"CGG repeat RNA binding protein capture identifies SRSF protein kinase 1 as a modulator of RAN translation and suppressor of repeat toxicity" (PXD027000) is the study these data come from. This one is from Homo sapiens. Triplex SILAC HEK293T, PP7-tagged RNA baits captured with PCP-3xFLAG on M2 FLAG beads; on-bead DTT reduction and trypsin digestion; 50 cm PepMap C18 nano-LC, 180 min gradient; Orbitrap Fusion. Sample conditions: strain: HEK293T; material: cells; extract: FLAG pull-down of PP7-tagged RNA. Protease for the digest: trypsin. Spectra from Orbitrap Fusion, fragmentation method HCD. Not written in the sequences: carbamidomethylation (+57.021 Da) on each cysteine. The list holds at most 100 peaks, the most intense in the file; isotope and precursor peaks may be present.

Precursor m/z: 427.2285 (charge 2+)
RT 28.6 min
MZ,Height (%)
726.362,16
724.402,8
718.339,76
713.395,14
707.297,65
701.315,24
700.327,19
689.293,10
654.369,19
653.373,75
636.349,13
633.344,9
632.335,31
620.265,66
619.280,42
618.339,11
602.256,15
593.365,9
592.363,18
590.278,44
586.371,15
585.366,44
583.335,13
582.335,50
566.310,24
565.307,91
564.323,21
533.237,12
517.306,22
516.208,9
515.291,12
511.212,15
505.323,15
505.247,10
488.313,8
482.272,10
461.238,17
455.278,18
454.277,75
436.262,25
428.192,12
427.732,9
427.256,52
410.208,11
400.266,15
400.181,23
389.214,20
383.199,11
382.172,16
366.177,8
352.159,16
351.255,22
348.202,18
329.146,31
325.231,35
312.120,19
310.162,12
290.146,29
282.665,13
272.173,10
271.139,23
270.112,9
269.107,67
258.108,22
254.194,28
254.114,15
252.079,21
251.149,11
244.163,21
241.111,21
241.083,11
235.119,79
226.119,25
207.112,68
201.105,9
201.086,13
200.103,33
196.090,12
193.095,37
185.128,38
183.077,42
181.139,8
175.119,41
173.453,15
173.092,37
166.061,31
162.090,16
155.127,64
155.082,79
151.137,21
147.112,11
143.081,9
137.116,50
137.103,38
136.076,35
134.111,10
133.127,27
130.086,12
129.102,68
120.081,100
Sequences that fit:
  EAAQEAVK[+8.0142]: 99%
Modified residues: a heavy SILAC label on K8
Monoisotopic mass: 852.4432 Da
Explained intensity: 30%
Ions assigned: 137.116 -> y1-H2O+ | 155.127 -> y1+ | 173.092 -> a2+ | 183.077 -> b2-H2O+ | 201.086 -> b2+ | 254.114 -> b3-H2O+ | 254.194 -> y2+ | 271.139 -> internal AAQ | 282.665 -> y5-H2O++ | 325.231 -> y3+ | 329.146 -> internal AQE | 382.172 -> b4-H2O+ | 400.181 -> b4+ | 436.262 -> y4-H2O+ | 454.277 -> y4+ | 455.278 -> y4+ 13C | 511.212 -> b5-H2O+ | 564.323 -> y5-H2O+ | 565.307 -> y5-NH3+ | 566.310 -> y5-NH3+ 13C | 582.335 -> y5+ | 583.335 -> y5+ 13C | 636.349 -> y6-NH3+ | 653.373 -> y6+ | 724.402 -> y7+